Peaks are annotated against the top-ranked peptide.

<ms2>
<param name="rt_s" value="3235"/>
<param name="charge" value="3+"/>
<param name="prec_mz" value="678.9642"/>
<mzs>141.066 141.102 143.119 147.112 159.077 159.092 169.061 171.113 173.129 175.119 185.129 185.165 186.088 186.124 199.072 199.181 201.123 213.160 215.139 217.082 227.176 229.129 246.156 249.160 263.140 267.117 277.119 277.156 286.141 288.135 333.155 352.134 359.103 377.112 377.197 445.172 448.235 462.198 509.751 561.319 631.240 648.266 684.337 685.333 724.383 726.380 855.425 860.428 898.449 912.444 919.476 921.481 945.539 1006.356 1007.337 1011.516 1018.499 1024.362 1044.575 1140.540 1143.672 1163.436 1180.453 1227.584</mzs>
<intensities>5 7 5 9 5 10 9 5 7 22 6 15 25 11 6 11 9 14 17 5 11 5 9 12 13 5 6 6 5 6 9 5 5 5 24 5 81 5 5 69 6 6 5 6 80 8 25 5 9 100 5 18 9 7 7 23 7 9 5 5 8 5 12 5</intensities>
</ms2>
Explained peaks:
ion	m/z
y1	175.119
y2	246.156
y3	377.197
y4	448.235
y5	561.319
y6	724.383
y7	855.425
y8	912.444
y9	1011.516
y11	1227.584
b2	186.088
b3	333.155
b4	462.198
b6	648.266
b9	1024.362
b11	1180.453
y2-NH3	229.129
b2-NH3	169.061
b4-NH3	445.172
b6-NH3	631.240
b9-H2O	1006.356
b9-NH3	1007.337
b11-NH3	1163.436
internal LA	185.129
internal SE-H2O	199.072
internal SE	217.082
internal YL-CO	249.160
internal FE	277.119
internal YL	277.156
internal EVG	286.141
internal GMY	352.134
internal EC(+57.02)S-H2O	359.103
internal EC(+57.02)S	377.112
Peptide: ANFEGEC(+57.02)SEVGMYLAMAR
Estimated probability: 0.85
Alternative assignments: none of these (confidence 0.15)
Formula: C85H131N23O29S3 | Calculated mass: 2033.8645 Da | Explained intensity: 70% | Bond coverage: 14 of 17 | Precursor neutral mass: 2033.871 Da | Residues whose order the peaks leave open: A1-N2, G5-E6, S8-E9

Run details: Enzyme used for proteolysis: trypsin.